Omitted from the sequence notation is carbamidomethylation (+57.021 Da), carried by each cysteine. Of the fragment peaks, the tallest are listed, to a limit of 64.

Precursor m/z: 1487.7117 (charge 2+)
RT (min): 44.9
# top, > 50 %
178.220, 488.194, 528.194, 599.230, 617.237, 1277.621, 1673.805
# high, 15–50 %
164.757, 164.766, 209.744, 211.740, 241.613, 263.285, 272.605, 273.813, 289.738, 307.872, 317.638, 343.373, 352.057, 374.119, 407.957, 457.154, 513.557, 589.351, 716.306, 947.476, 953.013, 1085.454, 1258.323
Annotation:
* 374.119 = b3
* 457.154 = b4-18
* 528.194 = b5-18
* 589.351 = y5
* 599.230 = b6-18
* 617.237 = b6
* 716.306 = b7
* 947.476 = y8
* 1673.805 = y14
Rank 1: EDETAAVSTIAAAAPHYLESWGDVEITK
Match probability: 60%
Measured neutral mass: 2973.409 Da

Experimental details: Biological source: Flavobacterium johnsoniae UW101. Sample conditions: strain: UW101; material: soluble fraction; extract: SDS-PAGE gel bands, trypsin digest. The protease here was trypsin. The instrument used was Orbitrap Fusion Lumos.